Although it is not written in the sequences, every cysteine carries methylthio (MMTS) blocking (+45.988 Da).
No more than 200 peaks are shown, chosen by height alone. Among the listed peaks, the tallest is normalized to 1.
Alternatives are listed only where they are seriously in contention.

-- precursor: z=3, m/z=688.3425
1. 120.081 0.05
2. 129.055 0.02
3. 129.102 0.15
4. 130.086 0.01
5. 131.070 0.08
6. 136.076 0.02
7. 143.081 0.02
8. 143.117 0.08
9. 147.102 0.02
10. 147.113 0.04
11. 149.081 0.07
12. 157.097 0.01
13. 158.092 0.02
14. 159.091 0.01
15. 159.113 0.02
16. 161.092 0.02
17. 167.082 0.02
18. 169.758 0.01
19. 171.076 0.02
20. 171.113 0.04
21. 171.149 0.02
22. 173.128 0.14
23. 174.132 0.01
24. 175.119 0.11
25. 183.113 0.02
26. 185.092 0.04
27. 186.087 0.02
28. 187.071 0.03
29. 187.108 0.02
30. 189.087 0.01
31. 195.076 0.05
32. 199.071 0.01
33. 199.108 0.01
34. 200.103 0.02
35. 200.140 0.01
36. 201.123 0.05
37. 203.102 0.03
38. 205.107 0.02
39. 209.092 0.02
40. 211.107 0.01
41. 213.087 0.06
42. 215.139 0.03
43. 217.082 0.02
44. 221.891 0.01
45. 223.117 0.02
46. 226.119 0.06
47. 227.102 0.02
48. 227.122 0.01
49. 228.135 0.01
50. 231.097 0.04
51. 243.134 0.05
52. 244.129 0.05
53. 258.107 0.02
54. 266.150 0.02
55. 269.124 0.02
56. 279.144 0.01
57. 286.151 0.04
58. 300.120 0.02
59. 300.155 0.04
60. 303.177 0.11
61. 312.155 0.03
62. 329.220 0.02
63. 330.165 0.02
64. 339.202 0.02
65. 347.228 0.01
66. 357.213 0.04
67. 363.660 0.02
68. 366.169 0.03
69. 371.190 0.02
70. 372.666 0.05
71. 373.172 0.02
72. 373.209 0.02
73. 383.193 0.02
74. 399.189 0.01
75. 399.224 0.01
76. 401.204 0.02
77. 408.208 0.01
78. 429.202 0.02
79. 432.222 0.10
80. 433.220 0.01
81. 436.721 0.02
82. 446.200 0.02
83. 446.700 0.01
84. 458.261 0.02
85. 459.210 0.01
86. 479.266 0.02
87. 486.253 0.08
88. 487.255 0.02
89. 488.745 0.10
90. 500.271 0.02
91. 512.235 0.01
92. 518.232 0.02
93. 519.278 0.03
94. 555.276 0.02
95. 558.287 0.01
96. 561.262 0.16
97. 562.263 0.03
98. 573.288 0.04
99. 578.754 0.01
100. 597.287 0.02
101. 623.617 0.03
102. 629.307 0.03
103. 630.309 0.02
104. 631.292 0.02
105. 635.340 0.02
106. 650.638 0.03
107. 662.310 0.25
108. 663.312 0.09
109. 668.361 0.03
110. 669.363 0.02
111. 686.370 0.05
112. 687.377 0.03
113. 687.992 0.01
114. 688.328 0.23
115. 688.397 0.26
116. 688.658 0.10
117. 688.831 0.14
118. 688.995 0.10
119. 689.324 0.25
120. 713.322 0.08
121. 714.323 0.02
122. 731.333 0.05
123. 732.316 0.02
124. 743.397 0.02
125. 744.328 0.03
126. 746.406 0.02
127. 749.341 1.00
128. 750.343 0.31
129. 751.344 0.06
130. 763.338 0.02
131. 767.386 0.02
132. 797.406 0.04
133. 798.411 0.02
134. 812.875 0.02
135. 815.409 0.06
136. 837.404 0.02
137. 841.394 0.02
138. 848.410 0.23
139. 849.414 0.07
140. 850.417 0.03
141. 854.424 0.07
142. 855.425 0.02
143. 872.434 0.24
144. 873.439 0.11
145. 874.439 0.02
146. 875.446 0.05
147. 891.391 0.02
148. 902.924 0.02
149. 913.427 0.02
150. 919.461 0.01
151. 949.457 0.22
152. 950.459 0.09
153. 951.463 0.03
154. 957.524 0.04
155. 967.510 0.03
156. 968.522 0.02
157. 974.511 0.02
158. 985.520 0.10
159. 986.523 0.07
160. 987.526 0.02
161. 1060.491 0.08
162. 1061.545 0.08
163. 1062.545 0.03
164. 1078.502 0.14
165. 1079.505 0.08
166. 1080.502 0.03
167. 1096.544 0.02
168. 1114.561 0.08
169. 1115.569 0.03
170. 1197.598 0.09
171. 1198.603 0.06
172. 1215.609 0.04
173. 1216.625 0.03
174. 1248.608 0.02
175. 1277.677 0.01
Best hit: DKLESLEGIETVSTEEQR, almost certain
Modifications: none
Chemical formula: C85H143N23O36
Precursor mass error: -0.5 ppm
Explained intensity: 65%
Cleavages seen: 16 of 17
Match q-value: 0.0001
Observed mass: 2062.006 Da
Residues whose order the peaks leave open: D1-K2
Annotation: 175.119 (y1) | 303.177 (y2) | 432.222 (y3) | 561.262 (y4) | 662.310 (y5) | 749.341 (y6) | 848.410 (y7) | 949.457 (y8) | 1078.502 (y9) | 1248.608 (y11) | 244.129 (b2) | 357.213 (b3) | 486.253 (b4) | 573.288 (b5) | 686.370 (b6) | 815.409 (b7) | 408.208 (b7^2) | 872.434 (b8) | 436.721 (b8^2) | 985.520 (b9) | 1114.561 (b10) | 1215.609 (b11) | 158.092 (y1-17) | 286.151 (y2-17) | 731.333 (y6-18) | 732.316 (y6-17) | 366.169 (y6-18^2) | 1060.491 (y9-18) | 226.119 (b2-18) | 227.102 (b2-17) | 339.202 (b3-18) | 555.276 (b5-18) | 668.361 (b6-18) | 797.406 (b7-18) | 854.424 (b8-18) | 967.510 (b9-18) | 1096.544 (b10-18) | 1197.598 (b11-18) | 329.220 (a3) | 458.261 (a4) | 957.524 (a9) | 143.117 (int. GI-28) | 159.113 (int. VS-28) | 161.092 (int. ST-28) | 171.076 (int. ST-18) | 171.113 (int. GI) | 173.128 (int. SL-28) | 183.113 (int. SL-18) | 187.071 (int. EG) | 187.108 (int. VS) | 189.087 (int. ST) | 199.071 (int. ES-18) | 201.123 (int. SL) | 203.102 (int. ET-28) | 213.087 (int. ET-18) | 215.139 (int. LE-28) | 217.082 (int. ES) | 231.097 (int. ET) | 243.134 (int. LE) | 258.107 (int. EQ) | 300.155 (int. LEG) | 312.155 (int. LES-18) | 330.165 (int. LES) | 401.204 (int. GIET) | 459.210 (int. ESLE) | 174.132 (int. SL-28+i) | 227.122 (b2-18+i) | 487.255 (b4+i) | 562.263 (y4+i) | 663.312 (y5+i) | 669.363 (b6-18+i) | 687.377 (b6+i) | 750.343 (y6+i) | 751.344 (y6+2i) | 798.411 (b7-18+i) | 849.414 (y7+i) | 850.417 (y7+2i) | 855.425 (b8-18+i) | 873.439 (b8+i) | 874.439 (b8+2i) | 950.459 (y8+i) | 951.463 (y8+2i) | 968.522 (b9-18+i) | 986.523 (b9+i) | 987.526 (b9+2i) | 1079.505 (y9+i) | 1080.502 (y9+2i) | 1115.569 (b10+i) | 1198.603 (b11-18+i)

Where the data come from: Organism(s): Marchantia polymorpha. Digestion of the proteins employed trypsin. These are HCD spectra acquired on Orbitrap Exploris 480.